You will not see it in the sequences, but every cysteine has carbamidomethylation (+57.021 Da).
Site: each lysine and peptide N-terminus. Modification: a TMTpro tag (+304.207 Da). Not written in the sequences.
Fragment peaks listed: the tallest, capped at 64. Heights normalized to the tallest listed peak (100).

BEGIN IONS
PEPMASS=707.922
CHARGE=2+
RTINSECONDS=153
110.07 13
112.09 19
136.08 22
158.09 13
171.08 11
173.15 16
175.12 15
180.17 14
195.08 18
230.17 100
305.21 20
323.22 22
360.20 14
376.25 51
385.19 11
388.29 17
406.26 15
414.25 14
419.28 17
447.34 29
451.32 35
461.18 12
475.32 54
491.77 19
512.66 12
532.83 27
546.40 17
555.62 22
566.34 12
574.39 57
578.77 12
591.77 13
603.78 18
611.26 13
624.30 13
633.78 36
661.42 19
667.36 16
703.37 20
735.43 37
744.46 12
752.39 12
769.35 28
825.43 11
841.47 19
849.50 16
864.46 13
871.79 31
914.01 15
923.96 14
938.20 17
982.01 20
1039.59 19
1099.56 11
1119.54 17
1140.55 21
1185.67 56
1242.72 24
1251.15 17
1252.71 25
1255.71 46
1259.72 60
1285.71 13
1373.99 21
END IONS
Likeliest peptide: AVVSTSDK
Conf.: very strong
Mods: only the fixed ones; Chemical formula: C49[13C]14H109N11[15N]4O20; Calculated monoisotopic mass: 1413.8324 Da; Intensity explained: 23%; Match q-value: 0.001; From protein: Receptor-type tyrosine-protein phosphatase epsilon (PTPRE, P23469); Measured neutral mass: 1413.829 Da
What each peak is:
  574.39 b3
  475.32 b2
  376.25 b1
  451.32 y1
  305.21 cleaved tag
  841.47 y5
  1039.59 y7
  661.42 b4
  546.40 a3
  849.50 b6
  566.34 y2
  744.46 b5-H2O

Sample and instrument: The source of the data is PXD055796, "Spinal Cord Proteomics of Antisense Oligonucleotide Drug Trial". The origin of the sample is Homo sapiens. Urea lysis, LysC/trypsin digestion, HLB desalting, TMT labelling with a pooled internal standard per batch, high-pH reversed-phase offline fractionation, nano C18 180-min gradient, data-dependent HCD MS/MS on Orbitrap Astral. Conditions of this sample: run type: fraction series; material: spinal cord tissue; extract: high-pH reversed-phase peptide fraction; fraction: 86. Enzyme: trypsin. Measured on Orbitrap Astral (HCD).